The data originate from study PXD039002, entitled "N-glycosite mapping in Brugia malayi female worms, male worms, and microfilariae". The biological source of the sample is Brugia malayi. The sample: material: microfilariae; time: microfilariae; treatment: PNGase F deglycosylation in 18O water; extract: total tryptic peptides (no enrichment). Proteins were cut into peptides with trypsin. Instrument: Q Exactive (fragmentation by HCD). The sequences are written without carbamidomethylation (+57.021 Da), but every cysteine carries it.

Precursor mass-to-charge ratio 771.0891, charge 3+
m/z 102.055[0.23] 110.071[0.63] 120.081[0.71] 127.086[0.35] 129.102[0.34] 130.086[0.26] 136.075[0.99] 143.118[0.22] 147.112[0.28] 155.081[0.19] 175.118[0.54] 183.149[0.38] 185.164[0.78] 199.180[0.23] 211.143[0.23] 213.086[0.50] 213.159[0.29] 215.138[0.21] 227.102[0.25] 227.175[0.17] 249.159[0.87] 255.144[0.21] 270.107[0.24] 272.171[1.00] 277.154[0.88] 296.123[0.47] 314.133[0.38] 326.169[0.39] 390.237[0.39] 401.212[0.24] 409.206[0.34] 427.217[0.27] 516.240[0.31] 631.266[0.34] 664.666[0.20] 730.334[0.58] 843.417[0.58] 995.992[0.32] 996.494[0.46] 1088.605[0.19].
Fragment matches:
y1 +R: 175.118
y2 +P: 272.171
y3 +E: 401.212
y4 +D: 516.240
y5 +D: 631.266
y6 +V: 730.334
y7 +L: 843.417
b2 +YI: 277.154
b3 +I: 390.237
y2-NH3: 255.144
a2: 249.159
int. LP-CO: 183.149
int. LV-CO: 185.164
int. II-CO: 199.180
int. LP: 211.143
int. PD: 213.086
int. LV: 213.159
int. TI: 215.138
int. EP: 227.102
int. II: 227.175
int. PDT-H2O: 296.123
int. PDT: 314.133
int. LPD: 326.169
int. LPDT: 427.217
immonium E: 102.055
immonium Y: 136.075
ID: YIILPDTIPLDTLLVDDEPR
Reliability: probable, 90%
Competing matches: n/a
PTMs: none
Molecular formula: C106H171N23O34
Calculated mass: 2310.2359 Da
Precursor mass error: +4.1 ppm
Bond coverage: 9 of 19
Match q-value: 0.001